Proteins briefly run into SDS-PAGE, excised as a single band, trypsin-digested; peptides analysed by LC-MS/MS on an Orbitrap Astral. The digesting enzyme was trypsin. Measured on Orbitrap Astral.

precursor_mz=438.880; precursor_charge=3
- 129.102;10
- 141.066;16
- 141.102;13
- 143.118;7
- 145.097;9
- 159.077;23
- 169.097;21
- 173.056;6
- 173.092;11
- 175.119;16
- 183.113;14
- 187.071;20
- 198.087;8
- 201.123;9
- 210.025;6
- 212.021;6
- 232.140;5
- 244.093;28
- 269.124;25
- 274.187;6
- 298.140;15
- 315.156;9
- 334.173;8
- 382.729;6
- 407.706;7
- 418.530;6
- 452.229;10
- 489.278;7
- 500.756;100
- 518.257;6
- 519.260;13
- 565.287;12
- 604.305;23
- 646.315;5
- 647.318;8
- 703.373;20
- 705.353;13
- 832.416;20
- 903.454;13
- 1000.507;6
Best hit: ADGAPAEVDEKGR
Estimated confidence: 99%
Next best: none in contention
Elemental formula: C53H87N17O22; Calculated monoisotopic mass: 1313.6212 Da; Matched intensity: 62%; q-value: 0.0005
Fragment annotation: {"500.756": "y9++", "244.093": "b3", "604.305": "y5", "159.077": "a2", "169.097": "internal AP", "187.071": "b2", "832.416": "y7", "703.373": "y6", "175.119": "y1", "298.140": "internal PAE", "141.102": "internal AP-CO", "903.454": "y8", "452.229": "y8++", "407.706": "y7-H2O++", "489.278": "y4", "1000.507": "y9", "173.056": "internal DG", "232.140": "y2"}